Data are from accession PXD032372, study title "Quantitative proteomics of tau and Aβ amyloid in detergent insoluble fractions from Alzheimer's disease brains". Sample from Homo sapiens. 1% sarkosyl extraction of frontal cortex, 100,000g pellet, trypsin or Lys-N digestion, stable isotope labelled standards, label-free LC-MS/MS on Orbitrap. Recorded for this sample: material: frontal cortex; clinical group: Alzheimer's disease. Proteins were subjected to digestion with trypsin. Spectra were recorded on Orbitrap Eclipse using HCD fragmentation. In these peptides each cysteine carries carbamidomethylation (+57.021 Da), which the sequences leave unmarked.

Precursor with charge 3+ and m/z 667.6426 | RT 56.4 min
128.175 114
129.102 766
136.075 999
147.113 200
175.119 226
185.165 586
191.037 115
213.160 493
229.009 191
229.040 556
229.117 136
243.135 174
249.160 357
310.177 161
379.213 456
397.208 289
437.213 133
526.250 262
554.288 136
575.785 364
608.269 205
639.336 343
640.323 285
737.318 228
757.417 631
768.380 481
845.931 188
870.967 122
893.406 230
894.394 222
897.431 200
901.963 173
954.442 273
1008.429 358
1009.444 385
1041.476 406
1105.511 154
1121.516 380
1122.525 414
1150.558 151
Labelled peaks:
y1	147.113
y2	310.177
y3	397.208
y4	526.250
y5	639.336
y6	768.380
y7	897.431
y8	954.442
y9	1041.476
y1-H2O	129.102
b10-H2O²⁺	608.269
a2	249.160
immonium Y	136.075
Proposed sequence: LYKYDYNSGEELESYK [99%]
PTMs: none; Calculated mass: 1999.9051 Da; Precursor error: +0.4 ppm; Bonds covered: 9 of 15; Protein: Serine-threonine kinase receptor-associated protein (STRAP, Q9Y3F4); Taxon: Homo sapiens; Observed mass: 1999.906 Da; Order not fixed by the main ion series: L1-N7